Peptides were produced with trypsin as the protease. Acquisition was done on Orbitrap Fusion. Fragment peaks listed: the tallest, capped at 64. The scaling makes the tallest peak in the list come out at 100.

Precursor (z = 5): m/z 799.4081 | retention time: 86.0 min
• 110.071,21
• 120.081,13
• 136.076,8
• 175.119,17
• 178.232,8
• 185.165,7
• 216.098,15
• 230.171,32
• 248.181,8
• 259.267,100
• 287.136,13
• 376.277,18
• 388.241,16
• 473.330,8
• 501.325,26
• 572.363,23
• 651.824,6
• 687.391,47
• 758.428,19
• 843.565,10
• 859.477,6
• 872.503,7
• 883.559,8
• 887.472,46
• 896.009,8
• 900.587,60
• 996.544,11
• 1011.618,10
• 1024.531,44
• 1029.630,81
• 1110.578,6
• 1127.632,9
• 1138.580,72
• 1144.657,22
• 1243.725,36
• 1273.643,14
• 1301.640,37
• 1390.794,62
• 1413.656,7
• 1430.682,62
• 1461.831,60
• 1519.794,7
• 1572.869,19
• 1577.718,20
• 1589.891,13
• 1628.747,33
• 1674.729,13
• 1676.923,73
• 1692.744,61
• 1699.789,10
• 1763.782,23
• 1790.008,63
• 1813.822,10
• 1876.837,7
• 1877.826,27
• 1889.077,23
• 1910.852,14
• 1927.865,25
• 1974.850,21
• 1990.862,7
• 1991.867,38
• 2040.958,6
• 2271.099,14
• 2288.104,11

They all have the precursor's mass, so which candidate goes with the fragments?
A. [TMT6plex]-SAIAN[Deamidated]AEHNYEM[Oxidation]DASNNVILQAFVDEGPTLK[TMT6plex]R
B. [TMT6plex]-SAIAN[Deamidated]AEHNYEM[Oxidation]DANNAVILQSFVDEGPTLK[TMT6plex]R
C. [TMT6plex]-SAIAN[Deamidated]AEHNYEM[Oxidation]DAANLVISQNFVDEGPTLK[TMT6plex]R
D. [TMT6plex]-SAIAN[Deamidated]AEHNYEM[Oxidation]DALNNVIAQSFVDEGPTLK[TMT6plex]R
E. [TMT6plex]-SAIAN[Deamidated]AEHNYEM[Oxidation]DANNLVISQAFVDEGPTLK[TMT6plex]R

E fits best.

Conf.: 99%
Peak assignments:
175.119 → y1 +R
843.565 → y5
900.587 → y6 +G
1029.630 → y7 +E
1144.657 → y8 +D
1243.725 → y9 +V
1390.794 → y10 +F
1461.831 → y11 +A
1589.891 → y12 +Q
1676.923 → y13 +S
1790.008 → y14 +I
1889.077 → y15 +V
388.241 → b2 +[TMT6plex]-SA
501.325 → b3 +I
572.363 → b4 +A
687.391 → b5 +N[Deamidated]
758.428 → b6 +A
887.472 → b7 +E
1024.531 → b8 +H
1138.580 → b9 +N
1301.640 → b10 +Y
1430.682 → b11 +E
1577.718 → b12 +M[Oxidation]
1692.744 → b13 +D
1763.782 → b14 +A
1877.826 → b15 +N
1991.867 → b16 +N
1273.643 → b31^3
883.559 → y6-NH3
1011.618 → y7-H2O
1127.632 → y8-NH3
1572.869 → y12-NH3
1413.656 → b11-NH3
1628.747 → b13-CH4SO
1674.729 → b13-H2O
1699.789 → b14-CH4SO
1813.822 → b15-CH4SO
1927.865 → b16-CH4SO
1974.850 → b16-NH3
2040.958 → b17-CH4SO
473.330 → a3
859.477 → a7
1110.578 → a9
216.098 → internal SQ
287.136 → internal SQA
110.071 → imm(H)
120.081 → imm(F)
136.076 → imm(Y)
230.171 → cleaved tag